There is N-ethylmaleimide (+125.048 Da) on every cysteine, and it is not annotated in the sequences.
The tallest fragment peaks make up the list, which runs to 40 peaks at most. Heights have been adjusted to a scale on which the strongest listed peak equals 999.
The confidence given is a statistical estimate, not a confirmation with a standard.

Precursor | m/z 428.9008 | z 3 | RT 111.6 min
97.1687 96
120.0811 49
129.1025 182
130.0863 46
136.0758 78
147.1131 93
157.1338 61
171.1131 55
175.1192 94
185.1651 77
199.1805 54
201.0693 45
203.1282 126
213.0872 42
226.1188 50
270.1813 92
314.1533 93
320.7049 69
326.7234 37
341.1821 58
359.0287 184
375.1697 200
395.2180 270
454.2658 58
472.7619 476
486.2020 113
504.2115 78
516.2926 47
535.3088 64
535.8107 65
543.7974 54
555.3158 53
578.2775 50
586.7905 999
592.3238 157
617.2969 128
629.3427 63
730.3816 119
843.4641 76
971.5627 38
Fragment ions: 147.11: y1 +K; 375.17: y2 +C; 504.21: y3 +E; 617.30: y4 +I; 730.38: y5 +L; 843.46: y6 +I; 971.56: y7 +K; 543.80: y8 2+ +D; 592.32: y9 2+ +P; 395.22: y9 3+; 555.32: b5; 129.10: y1-H2O; 130.09: y1-NH3; 486.20: y3-H2O; 171.11: a2; 341.18: internal-PDK; 454.27: internal-PDKI
Best match: TPDKILIECK [99%]
Chemical formula: C57H97N13O18S
Precursor mass error: +0.8 ppm
Explained intensity: 37%
Backbone bonds with an ion: 9 of 9
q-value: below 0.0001
Protein's organism: Drosophila melanogaster
Residues the ladder does not order: none

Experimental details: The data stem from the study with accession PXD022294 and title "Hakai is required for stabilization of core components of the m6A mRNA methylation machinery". The sample analysed here came from Drosophila melanogaster. Sample conditions: strain: S2R+; material: cells; genotype: control knockdown (lacZ dsRNA). enzyme=trypsin. Note that the data were acquired on Q Exactive Plus with HCD fragmentation.